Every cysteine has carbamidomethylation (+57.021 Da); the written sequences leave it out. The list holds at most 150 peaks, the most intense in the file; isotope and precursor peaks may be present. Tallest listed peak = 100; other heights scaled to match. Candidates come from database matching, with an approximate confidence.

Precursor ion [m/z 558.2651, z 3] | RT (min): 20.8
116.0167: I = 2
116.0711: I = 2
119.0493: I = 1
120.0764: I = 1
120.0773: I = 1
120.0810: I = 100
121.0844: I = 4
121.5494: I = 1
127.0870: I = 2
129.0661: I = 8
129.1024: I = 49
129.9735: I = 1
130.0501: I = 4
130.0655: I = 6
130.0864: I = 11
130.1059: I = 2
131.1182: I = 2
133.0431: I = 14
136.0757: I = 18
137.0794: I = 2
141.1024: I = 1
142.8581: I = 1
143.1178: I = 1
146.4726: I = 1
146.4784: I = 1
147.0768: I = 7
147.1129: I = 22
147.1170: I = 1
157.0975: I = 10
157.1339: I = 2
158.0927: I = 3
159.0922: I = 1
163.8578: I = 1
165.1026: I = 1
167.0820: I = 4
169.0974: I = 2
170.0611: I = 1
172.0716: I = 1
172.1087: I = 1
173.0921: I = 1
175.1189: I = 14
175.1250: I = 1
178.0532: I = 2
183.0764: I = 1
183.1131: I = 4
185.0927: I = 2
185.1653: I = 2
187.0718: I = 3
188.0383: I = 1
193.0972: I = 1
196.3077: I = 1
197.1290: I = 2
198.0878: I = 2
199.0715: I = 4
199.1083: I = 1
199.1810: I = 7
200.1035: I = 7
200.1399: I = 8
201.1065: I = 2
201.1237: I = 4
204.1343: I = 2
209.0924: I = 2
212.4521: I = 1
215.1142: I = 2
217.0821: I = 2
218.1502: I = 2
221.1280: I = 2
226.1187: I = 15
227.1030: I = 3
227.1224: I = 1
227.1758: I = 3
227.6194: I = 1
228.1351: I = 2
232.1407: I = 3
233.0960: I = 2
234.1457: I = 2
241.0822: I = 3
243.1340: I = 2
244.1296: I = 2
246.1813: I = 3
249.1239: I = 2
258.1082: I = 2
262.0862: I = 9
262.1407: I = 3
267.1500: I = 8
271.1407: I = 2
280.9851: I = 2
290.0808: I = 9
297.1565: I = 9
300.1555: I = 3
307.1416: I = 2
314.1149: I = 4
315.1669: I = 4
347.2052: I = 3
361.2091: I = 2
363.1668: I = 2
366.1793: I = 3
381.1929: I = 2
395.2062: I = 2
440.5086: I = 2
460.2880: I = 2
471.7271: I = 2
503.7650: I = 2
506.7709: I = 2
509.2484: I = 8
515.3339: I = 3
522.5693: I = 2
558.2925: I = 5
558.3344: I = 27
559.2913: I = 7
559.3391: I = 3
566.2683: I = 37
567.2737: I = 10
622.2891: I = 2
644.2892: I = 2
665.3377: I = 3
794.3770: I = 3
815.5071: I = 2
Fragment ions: [(175.1189, "y1 +R"), (232.1407, "y2 +G"), (395.2062, "y3 +Y"), (509.2484, "y5 +GG"), (566.2683, "y6 +G"), (665.3377, "y7 +V"), (794.3770, "y8 +E"), (244.1296, "b2 +DK"), (173.0921, "b3(2+) +T"), (158.0927, "y1-17"), (215.1142, "y2-17"), (226.1187, "b2-18"), (227.1030, "b2-17"), (172.0716, "GGG internal"), (271.1407, "VGGG internal"), (363.1668, "TFN internal"), (120.0810, "imm F"), (133.0431, "imm C(cam)"), (136.0757, "imm Y"), (121.0844, "imm F M+1"), (137.0794, "imm Y M+1"), (227.1224, "b2-18 M+1"), (567.2737, "y6 M+1")]
Sequences that fit:
1. DKTFNICEVGGGYGR [0.99]
Modified residues: only the fixed ones
Precursor mass error: +3.6 ppm
Intensity explained: 41%
Observed mass: 1671.773 Da

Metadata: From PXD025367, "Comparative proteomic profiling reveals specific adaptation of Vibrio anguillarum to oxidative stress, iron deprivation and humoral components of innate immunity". Sample species: Vibrio anguillarum. Proteins were proteolysed with trypsin. The fragmentation method was HCD, and the measurements were made on Q Exactive.